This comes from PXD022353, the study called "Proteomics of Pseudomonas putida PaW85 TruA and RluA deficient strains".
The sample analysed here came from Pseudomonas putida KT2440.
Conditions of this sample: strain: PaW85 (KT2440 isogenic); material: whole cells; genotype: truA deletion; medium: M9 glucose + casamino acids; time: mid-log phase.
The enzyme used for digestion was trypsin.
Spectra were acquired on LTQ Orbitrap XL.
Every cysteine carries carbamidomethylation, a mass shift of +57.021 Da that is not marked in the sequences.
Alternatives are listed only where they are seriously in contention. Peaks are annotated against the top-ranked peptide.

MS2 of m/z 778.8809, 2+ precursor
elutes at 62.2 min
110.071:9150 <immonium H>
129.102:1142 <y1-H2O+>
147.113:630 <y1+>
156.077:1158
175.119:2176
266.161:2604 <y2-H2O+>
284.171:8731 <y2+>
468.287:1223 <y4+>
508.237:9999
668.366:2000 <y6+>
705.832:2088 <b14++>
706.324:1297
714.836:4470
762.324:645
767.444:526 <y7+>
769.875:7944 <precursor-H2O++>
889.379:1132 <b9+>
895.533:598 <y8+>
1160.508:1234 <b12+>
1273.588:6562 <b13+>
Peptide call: AGSDDTDKVAEAIHK
Posterior probability: 99%
Mods: none; Formula: C64H105N19O26; Error: -0.4 ppm; Backbone bonds with an ion: 7 of 14; Protein: Branched-chain amino acids ABC transporter-periplasmic leucine binding subunit (livK, Q88NR4); Organism: Pseudomonas putida; Neutral mass: 1555.747 Da; Residues the ladder does not order: A1-D7, A10-E11